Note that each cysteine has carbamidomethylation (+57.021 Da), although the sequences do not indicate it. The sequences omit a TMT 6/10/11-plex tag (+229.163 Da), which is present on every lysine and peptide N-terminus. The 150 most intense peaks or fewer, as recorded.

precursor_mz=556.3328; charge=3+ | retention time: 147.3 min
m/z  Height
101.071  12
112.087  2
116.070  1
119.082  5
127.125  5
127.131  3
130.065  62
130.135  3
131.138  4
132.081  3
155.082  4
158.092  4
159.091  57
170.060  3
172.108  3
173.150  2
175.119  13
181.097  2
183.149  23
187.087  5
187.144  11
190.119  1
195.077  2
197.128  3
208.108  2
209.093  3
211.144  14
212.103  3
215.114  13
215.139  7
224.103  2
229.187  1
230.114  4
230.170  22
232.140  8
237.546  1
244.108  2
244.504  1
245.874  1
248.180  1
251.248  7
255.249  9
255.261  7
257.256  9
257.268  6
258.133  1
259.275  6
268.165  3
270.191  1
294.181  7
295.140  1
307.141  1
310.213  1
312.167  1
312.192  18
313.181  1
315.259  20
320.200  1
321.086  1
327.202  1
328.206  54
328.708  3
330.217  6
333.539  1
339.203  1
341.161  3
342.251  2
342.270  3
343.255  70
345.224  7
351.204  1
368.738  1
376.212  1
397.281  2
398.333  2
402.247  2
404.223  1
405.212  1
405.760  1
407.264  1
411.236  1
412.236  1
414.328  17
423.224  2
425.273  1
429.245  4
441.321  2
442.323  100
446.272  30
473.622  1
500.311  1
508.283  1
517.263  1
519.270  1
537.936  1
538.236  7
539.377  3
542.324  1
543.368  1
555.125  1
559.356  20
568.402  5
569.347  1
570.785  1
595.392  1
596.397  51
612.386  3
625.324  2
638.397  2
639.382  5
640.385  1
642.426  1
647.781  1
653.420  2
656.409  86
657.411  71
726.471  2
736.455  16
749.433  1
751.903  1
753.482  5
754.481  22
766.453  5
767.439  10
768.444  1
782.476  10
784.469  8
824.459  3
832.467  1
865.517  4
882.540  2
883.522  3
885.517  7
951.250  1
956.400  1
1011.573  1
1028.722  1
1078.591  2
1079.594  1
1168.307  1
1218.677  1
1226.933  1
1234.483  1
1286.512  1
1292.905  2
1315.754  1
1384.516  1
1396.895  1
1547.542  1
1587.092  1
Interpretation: LVPGWTQPITIGR
Confidence in the match: near certain, 99%
Mods: only the fixed ones; Chemical formula: C75[13C]4H128N19[15N]O19; Share of listed intensity explained: 72%; Backbone bonds with an ion: 12 of 12; Neutral mass: 1665.977 Da; Order not fixed by the main ion series: none
Peak annotations: y(1) 175.12 | y(2) 232.14 | y(3) 345.22 | y(4) 446.27 | y(5) 559.36 | y(6) 656.41 | y(7) 784.47 | y(8) 885.52 | b(1) 343.26 | b(2) 442.32 | b(3) 539.38 | b(4) 596.40 | b(5) 782.48 | b(6) 883.52 | y(1)-NH3 158.09 | y(2)-NH3 215.11 | y(4)-NH3 429.25 | y(5)-NH3 542.32 | y(6)-H2O 638.40 | y(6)-NH3 639.38 | y(7)-H2O 766.45 | y(7)-NH3 767.44 | b(6)-H2O 865.52 | a(1) 315.26 | a(2) 414.33 | a(4) 568.40 | a(5) 754.48 | internal-PG 155.08 | internal-PI-CO 183.15 | internal-IT-CO 187.14 | internal-VP 197.13 | internal-PI 211.14 | internal-TQ-H2O 212.10 | internal-IT 215.14 | internal-TQ 230.11 | internal-GW 244.11 | internal-PIT-H2O 294.18 | internal-PIT 312.19 | internal-QPI 339.20 | internal-PGW 341.16 | internal-PITI 425.27 | immonium Q 101.07 | immonium R-NH3 112.09 | immonium W 159.09 | whole tag 230.17 | tag reporter 127.13 | tag reporter 127.13 | tag reporter 130.14 | tag reporter 131.14 | y(6)-NH3 isotope 640.39 | y(6) isotope 657.41 | y(7)-NH3 isotope 768.44

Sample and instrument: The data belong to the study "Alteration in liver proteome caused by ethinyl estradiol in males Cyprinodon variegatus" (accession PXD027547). The sample comes from Cyprinodon variegatus. Liver proteins extracted in urea/thiourea/CHAPS by sonication, acetone precipitated, trypsin digested, TMT10-plex labelled, pooled, high-pH reversed-phase fractionated into 8 fractions; nanoLC (EASY-nLC) ESI-MS/MS on LTQ Orbitrap Elite. Sample conditions: run type: fraction series; material: liver; sex: male; TMT mix: 5 ethinyl estradiol 100 ng/L pools and 5 solvent control (DMSO) pools; time: 7 days exposure. Proteins were cut into peptides with trypsin. Which instrument? LTQ Orbitrap Elite.